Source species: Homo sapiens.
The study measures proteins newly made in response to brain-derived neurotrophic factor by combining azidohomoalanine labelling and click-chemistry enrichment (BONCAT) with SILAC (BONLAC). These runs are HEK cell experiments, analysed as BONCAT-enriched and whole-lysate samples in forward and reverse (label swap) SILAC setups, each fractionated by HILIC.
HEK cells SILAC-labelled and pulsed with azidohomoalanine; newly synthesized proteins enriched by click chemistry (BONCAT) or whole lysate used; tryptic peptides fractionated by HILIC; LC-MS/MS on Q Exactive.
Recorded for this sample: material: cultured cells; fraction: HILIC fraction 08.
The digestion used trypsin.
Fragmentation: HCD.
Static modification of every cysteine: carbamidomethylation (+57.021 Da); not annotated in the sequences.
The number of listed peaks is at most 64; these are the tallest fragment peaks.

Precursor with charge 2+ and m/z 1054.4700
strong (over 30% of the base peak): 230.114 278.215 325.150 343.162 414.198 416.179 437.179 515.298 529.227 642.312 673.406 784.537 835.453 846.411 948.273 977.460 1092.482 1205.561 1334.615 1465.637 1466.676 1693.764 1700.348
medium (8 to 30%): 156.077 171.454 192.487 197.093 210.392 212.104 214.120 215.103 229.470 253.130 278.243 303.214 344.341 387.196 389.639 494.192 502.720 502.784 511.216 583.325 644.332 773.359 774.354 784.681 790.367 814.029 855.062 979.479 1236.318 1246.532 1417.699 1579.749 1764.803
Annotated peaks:
| m/z | ion |
|---|---|
| 303.214 | y2 +RK |
| 515.298 | y4 +PD |
| 644.332 | y5 +E |
| 846.411 | y7 +AM |
| 977.460 | y8 +M |
| 1092.482 | y9 +D |
| 1205.561 | y10 +L |
| 1334.615 | y11 +E |
| 1465.637 | y12 +M |
| 1693.764 | y14 +DL |
| 1764.803 | y15 +A |
| 774.354 | b7 |
| 416.179 | internal TQAD |
Top hit: (carb)-ATQADLMELDMAMEPDRK (good, 90%)
Formula: C85H142N24O32S3 | Calculated mass: 2106.9384 Da | Protein: Catenin beta-1 (CTNNB1, P35222) | Residues: 2-19 | Observed mass: 2106.925 Da